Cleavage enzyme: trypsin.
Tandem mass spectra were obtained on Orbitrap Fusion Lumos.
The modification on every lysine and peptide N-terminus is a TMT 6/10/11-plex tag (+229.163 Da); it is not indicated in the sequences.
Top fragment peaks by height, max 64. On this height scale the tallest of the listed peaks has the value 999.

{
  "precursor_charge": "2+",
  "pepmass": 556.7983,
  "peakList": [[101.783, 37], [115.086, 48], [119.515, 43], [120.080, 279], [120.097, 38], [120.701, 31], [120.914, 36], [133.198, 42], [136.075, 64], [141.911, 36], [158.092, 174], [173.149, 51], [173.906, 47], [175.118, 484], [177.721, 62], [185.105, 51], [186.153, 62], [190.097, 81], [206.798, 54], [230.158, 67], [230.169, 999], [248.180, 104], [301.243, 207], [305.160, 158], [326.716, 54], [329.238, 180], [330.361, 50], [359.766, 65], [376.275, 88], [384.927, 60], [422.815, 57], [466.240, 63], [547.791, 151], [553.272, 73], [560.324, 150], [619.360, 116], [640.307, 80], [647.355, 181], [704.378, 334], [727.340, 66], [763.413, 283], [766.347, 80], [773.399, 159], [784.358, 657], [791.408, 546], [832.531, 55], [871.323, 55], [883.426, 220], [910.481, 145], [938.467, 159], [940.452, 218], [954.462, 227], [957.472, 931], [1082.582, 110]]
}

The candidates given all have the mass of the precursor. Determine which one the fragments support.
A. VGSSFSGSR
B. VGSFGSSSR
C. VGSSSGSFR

Option C.

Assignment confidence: firm
Ion assignments: 120.080 is F immonium, 158.092 is y1-NH3, 175.118 is y1, 230.169 is cleaved tag, 301.243 is a1, 305.160 is y2-NH3, 329.238 is b1, 466.240 is y4, 547.791 is parent-H2O++, 553.272 is y5, 560.324 is b4, 619.360 is a5, 640.307 is y6, 647.355 is b5, 704.378 is b6, 727.340 is y7, 763.413 is a7, 766.347 is y8-H2O, 773.399 is b7-H2O, 784.358 is y8, 791.408 is b7